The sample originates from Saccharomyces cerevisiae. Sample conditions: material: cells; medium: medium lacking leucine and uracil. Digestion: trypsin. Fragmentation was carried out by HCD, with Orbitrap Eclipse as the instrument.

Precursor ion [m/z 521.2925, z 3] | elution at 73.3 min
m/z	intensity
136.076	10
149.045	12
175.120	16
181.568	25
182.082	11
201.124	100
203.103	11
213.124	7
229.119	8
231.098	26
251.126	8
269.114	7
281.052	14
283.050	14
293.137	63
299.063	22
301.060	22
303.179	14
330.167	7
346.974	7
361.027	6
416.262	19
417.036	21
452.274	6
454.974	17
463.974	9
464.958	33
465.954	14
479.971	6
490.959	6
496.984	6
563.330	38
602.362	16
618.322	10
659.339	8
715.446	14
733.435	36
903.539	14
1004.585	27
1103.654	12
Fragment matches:
  175.12 y1
  201.12 a2
  203.10 internal-TE-CO
  229.12 b2
  231.10 internal-TE
  303.18 y2
  330.17 b3
  416.26 y3
  452.27 y6^2
  563.33 y4
  733.44 y5
  903.54 y6
  1004.59 y7
  1103.65 y8
Shortlist:
- DITEVTK(+42.01)K(+42.01)FIQR | 90%
PTMs: acetylation on K7 and acetylation on K8; Calculated monoisotopic mass: 1560.8512 Da; Matched intensity: 46%; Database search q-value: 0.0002; Protein match: Dipeptidyl aminopeptidase A (STE13, P33894); Species: Saccharomyces cerevisiae; Measured neutral mass: 1560.856 Da